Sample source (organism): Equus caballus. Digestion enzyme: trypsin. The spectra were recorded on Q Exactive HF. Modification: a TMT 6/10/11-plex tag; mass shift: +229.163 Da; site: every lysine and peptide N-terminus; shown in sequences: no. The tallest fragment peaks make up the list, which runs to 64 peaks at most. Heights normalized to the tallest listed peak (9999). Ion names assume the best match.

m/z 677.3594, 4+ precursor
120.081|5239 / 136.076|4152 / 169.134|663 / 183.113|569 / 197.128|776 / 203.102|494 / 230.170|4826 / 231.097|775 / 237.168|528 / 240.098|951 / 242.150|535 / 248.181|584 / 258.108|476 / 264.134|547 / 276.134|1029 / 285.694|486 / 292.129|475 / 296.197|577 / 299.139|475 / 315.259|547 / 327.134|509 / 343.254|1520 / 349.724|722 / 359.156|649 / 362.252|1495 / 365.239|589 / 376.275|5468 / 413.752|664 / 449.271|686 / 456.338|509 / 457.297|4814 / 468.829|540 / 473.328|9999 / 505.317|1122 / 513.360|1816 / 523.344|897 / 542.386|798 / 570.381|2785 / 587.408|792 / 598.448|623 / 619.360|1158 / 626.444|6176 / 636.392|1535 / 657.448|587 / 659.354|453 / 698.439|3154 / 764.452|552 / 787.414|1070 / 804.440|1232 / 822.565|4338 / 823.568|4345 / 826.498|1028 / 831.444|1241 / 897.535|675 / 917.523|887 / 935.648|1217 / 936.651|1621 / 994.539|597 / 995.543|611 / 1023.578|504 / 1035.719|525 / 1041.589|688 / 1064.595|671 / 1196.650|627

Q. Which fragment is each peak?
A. [(376.275, "y(1)"), (505.317, "y(2)"), (619.360, "y(3)"), (804.440, "y(5)"), (917.523, "y(6)"), (1064.595, "y(7)"), (343.254, "b(1)"), (457.297, "b(2)"), (570.381, "b(3)"), (698.439, "b(4)"), (826.498, "b(5)"), (897.535, "b(6)"), (1041.589, "b(8)"), (659.354, "y(4)-NH3"), (787.414, "y(5)-NH3"), (1023.578, "b(8)-H2O"), (315.259, "a(1)"), (542.386, "a(3)"), (292.129, "internal-GSF"), (120.081, "imm(F)"), (136.076, "imm(Y)"), (230.170, "intact tag")]

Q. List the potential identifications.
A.
1. LNLQQAGSFQYYFLQGNEK [0.99]
Looks chimeric with: ILGIPVIVTEQYPK (3+), giving b(2) 456.338, y(2) 473.328, b(3) 513.360, b(4) 626.444, y(3) 636.392, y(4) 764.452, b(6) 822.565, b(7) 935.648, y(6) 994.539